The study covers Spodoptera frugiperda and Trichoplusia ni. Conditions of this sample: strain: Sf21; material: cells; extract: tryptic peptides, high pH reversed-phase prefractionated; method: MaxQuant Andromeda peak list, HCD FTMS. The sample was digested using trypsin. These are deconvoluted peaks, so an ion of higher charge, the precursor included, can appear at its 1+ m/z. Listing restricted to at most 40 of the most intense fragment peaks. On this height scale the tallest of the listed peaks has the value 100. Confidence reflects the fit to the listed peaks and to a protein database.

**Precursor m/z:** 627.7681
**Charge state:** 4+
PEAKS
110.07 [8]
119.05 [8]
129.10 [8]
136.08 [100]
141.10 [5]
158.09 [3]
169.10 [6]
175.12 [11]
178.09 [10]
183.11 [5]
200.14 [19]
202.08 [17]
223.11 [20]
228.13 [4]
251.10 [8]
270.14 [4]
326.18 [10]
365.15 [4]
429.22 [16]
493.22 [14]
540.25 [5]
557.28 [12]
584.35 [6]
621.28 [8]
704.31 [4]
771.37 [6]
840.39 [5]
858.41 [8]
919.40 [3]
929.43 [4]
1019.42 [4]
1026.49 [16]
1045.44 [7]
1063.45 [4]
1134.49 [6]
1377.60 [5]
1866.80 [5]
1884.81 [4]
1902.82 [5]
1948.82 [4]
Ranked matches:
1. YSNIESTDHQHLDAEM[+15.9949]QGNM[+15.9949]R	0.90
Modified residues: oxidation on M16 and oxidation on M20
Chemical formula: C100H154N32O40S2
Monoisotopic mass: 2507.0442 Da
Share of listed intensity explained: 63%
Observed mass: 2507.043 Da
Interpreted peaks: 110.07 (immonium H), 136.08 (immonium Y), 158.09 (y(1)-NH3+), 175.12 (y(1)+), 200.14 (internal NI-CO), 202.08 (internal SN), 223.11 (a(2)+), 228.13 (internal NI), 251.10 (b(2)+), 365.15 (b(3)+), 429.22 (y(4)-CH4SO+), 493.22 (y(4)+), 557.28 (y(5)-CH4SO+), 621.28 (y(5)+), 704.31 (b(12)-H2O++), 1019.42 (y(9)-CH4SO+)